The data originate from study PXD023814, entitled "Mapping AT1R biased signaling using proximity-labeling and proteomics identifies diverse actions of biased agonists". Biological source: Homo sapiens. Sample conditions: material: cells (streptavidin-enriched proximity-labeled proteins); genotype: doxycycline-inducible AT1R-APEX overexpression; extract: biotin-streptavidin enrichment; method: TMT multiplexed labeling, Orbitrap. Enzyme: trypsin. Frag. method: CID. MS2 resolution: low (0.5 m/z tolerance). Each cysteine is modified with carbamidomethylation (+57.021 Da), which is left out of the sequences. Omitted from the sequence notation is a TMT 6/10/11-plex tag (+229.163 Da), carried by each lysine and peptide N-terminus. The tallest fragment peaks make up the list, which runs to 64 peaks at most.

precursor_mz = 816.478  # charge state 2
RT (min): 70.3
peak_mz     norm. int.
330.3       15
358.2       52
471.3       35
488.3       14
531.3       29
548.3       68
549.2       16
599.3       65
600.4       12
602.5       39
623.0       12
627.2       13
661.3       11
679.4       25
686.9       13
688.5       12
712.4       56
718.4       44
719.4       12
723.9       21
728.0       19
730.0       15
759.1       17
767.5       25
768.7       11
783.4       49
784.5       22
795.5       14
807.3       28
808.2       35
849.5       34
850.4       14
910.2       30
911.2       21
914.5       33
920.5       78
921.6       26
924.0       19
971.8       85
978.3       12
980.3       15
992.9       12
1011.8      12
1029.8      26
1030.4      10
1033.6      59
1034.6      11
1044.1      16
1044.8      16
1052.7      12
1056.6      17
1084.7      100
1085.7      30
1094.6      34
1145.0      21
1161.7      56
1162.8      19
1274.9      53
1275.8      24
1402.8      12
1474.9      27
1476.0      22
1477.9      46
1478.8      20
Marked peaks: a1 330.3, b1 358.2, b2 471.3, y4-NH3 531.3, y4 548.3, y4 M+1 549.2, b3 599.3, b3 M+1 600.4, y5 661.3, b4 712.4, y6 718.4, y6 M+1 719.4, b5 783.4, b5 M+1 784.5, precursor-H2O++ 807.3, y7 849.5, y7 M+1 850.4, b6 914.5, y8 920.5, y8 M+1 921.6, y9 1033.6, y9 M+1 1034.6, a8 1056.6, b8 1084.7, b8 M+1 1085.7, y10 1161.7, y10 M+1 1162.8, y11 1274.9, y11 M+1 1275.8
Peptide call: QLQIAMGIPLYR
Conf.: very high, 99%
Other possibilities: none close
Mods: only the fixed ones
Share of listed intensity explained: 59%
Bond coverage: 8 of 11
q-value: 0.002
Source protein: Acetyl-CoA carboxylase 1 (ACACA, Q13085)
Taxon: Homo sapiens
Neutral mass: 1630.941 Da
Cleavage: one end was not made by the enzyme
Stretches of unproven order: P9-R12